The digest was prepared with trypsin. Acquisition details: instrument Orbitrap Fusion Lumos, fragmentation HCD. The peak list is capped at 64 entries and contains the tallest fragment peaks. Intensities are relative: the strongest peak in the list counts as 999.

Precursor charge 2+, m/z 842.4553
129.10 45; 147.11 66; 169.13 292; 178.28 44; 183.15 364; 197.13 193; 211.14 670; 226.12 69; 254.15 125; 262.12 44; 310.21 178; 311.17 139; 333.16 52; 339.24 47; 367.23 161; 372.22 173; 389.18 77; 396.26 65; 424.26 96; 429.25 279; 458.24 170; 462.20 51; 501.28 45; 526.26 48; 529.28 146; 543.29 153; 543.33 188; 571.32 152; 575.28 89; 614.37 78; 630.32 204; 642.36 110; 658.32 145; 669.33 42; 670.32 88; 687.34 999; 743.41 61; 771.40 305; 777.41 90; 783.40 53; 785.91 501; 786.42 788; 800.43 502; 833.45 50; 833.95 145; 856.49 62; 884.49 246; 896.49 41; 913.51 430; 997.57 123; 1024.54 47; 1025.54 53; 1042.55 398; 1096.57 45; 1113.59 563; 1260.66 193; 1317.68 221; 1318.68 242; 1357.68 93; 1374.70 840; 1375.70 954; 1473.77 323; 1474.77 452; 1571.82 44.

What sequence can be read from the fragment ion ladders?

The precursor, m/z 842.4553 with charge state 2+, has neutral mass 1682.896 Da.

y-ion ladder, read starting at the C-terminus, from H2O plus a proton (19.018):
y1 147.11: +128.09 = K
y3 372.22: +225.11 = tentatively P + Q, order unknown
y4 429.25: +57.03 = G
y5 543.29: +114.04 = N
y6 630.32: +87.03 = S
y7 687.34: +57.02 = G
y8 800.43: +113.09 = L/I
y9 913.51: +113.08 = L/I
y10 1042.55: +129.04 = E
y11 1113.59: +71.04 = A
y12 1260.66: +147.07 = F
y13 1317.68: +57.02 = G
y14 1374.70: +57.02 = G
y15 1473.77: +99.07 = V
From the last y ion up to MH+: 210.13 = tentatively L/I + P, order unknown

Take a proton (1.007) as the start and read the b series from the N-terminus:
b2 211.14: +210.13 = tentatively L/I + P, order unknown
b3 310.21: +99.07 = V
b4 367.23: +57.02 = G
b5 424.26: +57.03 = G
b6 571.32: +147.06 = F
b7 642.36: +71.04 = A
b8 771.40: +129.04 = E
b9 884.49: +113.09 = L/I
b10 997.57: +113.08 = L/I

Combined: <210.13>VGGFAELLGSNG<225.11>K. These steps give only the mass of each gap. Read L as L or I.

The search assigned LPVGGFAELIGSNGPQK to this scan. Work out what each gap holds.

210.13 = LP (calculated 210.137)
225.11 = PQ (calculated 225.111)
Total: 1682.899 Da calculated, 1682.896 Da from the precursor.

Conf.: high
Peak identities:
ion	m/z
y1	147.11
y3	372.22
y4	429.25
y5	543.29
y6	630.32
y7	687.34
y8	800.43
y9	913.51
y10	1042.55
y11	1113.59
y12	1260.66
y13	1317.68
y14	1374.70
y15	1473.77
y16²⁺	785.91
b2	211.14
b3	310.21
b4	367.23
b5	424.26
b6	571.32
b7	642.36
b8	771.40
b9	884.49
b10	997.57
y1-H2O	129.10
y5-NH3	526.26
y7-H2O	669.33
y7-NH3	670.32
y8-NH3	783.40
y9-NH3	896.49
y10-H2O	1024.54
y11-NH3	1096.57
y14-NH3	1357.68
y16-NH3²⁺	777.41
a2	183.15
a4	339.24
a5	396.26
a6	543.33
a7	614.37
a8	743.41
a9	856.49
prec-H2O²⁺	833.45
prec-NH3²⁺	833.95
int. PV-CO	169.13
int. PV	197.13
int. PQ	226.12
int. PVG	254.15
int. GGF	262.12
int. PVGG	311.17
int. GGFA	333.16
int. PVGGF	458.24
int. PVGGFA	529.28
y16²⁺ M+1	786.42
y10-H2O M+1	1025.54
y13 M+1	1318.68
y14 M+1	1375.70
y15 M+1	1474.77